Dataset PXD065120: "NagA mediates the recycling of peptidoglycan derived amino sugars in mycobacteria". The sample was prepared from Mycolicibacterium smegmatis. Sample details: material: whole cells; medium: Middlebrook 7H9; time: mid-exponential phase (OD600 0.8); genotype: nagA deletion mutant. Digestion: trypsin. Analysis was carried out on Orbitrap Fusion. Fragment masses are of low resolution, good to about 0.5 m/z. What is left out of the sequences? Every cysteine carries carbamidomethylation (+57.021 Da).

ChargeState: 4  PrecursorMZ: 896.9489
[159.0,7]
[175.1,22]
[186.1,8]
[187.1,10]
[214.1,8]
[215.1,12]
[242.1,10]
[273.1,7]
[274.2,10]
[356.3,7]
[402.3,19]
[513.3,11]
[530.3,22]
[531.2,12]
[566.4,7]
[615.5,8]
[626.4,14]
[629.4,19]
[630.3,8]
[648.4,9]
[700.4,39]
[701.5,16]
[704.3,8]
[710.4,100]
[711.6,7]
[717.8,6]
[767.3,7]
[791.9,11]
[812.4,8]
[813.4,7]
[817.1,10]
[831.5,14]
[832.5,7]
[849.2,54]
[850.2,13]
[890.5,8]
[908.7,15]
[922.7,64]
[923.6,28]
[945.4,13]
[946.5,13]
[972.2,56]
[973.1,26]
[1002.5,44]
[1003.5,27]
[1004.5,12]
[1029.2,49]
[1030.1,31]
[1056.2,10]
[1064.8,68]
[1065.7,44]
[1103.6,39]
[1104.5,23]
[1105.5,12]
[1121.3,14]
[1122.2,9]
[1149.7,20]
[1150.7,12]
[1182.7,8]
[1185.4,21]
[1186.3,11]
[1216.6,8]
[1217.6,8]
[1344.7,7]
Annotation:
* 175.1 = y1+ +R
* 274.2 = y2+ +V
* 402.3 = y3+ +Q
* 530.3 = y4+ +Q
* 629.4 = y5+ +V
* 700.4 = y6+ +A
* 831.5 = y7+ +M
* 945.4 = y8+ +N
* 1002.5 = y9+ +G
* 1103.6 = y10+ +T
* 1216.6 = y11+ +L
* 1344.7 = y13+ +GA
* 214.1 = b2+ +RG
* 513.3 = b5+ +AEV
* 626.4 = b6+ +L
* 812.4 = b7+ +W
* 1182.7 = b10+ +EQL
* 717.8 = b12++ +HD
* 791.9 = b13++ +M[Oxidation]
* 849.2 = b14++ +D
* 922.7 = b15++ +F
* 972.2 = b16++ +V
* 648.4 = b16+++
* 1029.2 = b17++ +N
* 1064.8 = b18++ +A
* 710.4 = b18+++
* 1121.3 = b19++ +L
* 1149.7 = b20++ +G
* 1185.4 = b21++ +A
* 186.1 = a2+
* 159.0 = Imm-W
* 630.3 = y5+ 13C
* 701.5 = y6+ 13C
* 832.5 = y7+ 13C
* 1003.5 = y9+ 13C
* 1104.5 = y10+ 13C
Call: RGAEVLWEQLHDM[Oxidation]DFVNALGALTGNMAVQQVR (99%)
Mods: oxidation on M13
Molecular formula: C155H246N46O48S2
Calculated mass: 3583.7664 Da
Precursor error: +0.0 ppm
Explained intensity: 71%
Bonds covered: 25 of 31
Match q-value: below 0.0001
Source protein: Isocitrate lyase (icl, I7G4E1)
Position in protein: 51-82
Organism: Mycolicibacterium smegmatis
Observed mass: 3583.766 Da